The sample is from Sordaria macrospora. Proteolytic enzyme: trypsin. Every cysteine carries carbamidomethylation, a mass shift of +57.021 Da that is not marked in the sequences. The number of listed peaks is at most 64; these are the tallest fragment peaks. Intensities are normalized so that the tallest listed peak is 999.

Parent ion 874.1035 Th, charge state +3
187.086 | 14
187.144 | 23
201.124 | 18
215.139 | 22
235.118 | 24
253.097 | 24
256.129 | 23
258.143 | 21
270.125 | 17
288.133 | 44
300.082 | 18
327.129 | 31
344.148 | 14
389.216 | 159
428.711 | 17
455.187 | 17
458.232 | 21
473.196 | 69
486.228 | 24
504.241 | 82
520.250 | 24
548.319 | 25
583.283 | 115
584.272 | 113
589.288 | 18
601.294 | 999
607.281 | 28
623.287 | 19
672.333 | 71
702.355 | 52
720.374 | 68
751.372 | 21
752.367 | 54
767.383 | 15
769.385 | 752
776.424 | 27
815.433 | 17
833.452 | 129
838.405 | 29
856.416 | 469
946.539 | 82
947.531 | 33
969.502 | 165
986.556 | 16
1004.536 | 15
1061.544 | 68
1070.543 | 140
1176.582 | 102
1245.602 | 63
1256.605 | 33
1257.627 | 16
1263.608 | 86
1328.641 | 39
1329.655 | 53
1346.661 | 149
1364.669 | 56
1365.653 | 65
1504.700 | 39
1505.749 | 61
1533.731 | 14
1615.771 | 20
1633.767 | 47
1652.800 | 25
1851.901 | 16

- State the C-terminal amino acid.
  That is lysine (K).

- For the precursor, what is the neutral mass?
  Neutral mass = 3 × (m/z − 1.00728) = 2619.289 Da.

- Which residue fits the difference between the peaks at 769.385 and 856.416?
  Here the gap is 87.031, a match for serine (S) with its residue mass of 87.032.

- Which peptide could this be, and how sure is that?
  GDLPHSILLDDSTWTLSPAPN(+0.98)NQK
Reliability: 90%
Next best: GDLPHSILLDDSTWTLSPAPNN(+0.98)QK [5%]
These differ only in where the modification sits.

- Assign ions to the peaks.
  y3 = 389.216 | y4 = 504.241 | y5 = 601.294 | y6 = 672.333 | y7 = 769.385 | y8 = 856.416 | y8²⁺ = 428.711 | y9 = 969.502 | y10 = 1070.543 | y11 = 1256.605 | b5 = 520.250 | b6 = 607.281 | b7 = 720.374 | b8 = 833.452 | b9 = 946.539 | b10 = 1061.544 | b11 = 1176.582 | b12 = 1263.608 | b13 = 1364.669 | b17 = 1851.901 | y4-H2O = 486.228 | y5-NH3 = 584.272 | y7-NH3 = 752.367 | y8-H2O = 838.405 | b7-H2O = 702.355 | b8-H2O = 815.433 | b12-H2O = 1245.602 | b13-H2O = 1346.661 | b15-H2O = 1633.767 | a3 = 258.143 | internal TL-CO = 187.144 | internal SI = 201.124 | internal TL = 215.139 | internal PH = 235.118 | internal SPA = 256.129 | internal TW-H2O = 270.125 | internal TW = 288.133 | internal PN(+0.98)N = 327.129 | internal PN(+0.98)NQ = 455.187 | internal PHSIL = 548.319

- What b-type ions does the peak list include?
  b5, b6, b7, b8, b9, b10, b11, b12, b13 and b17.

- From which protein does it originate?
  Nuclear movement protein nudC (SMACR_05775, A0A8S8ZL94), residues 77 to 100.

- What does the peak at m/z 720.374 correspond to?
  The peak at m/z 720.374 is b7: the first 7 residues (GDLPHSI), charge 1+.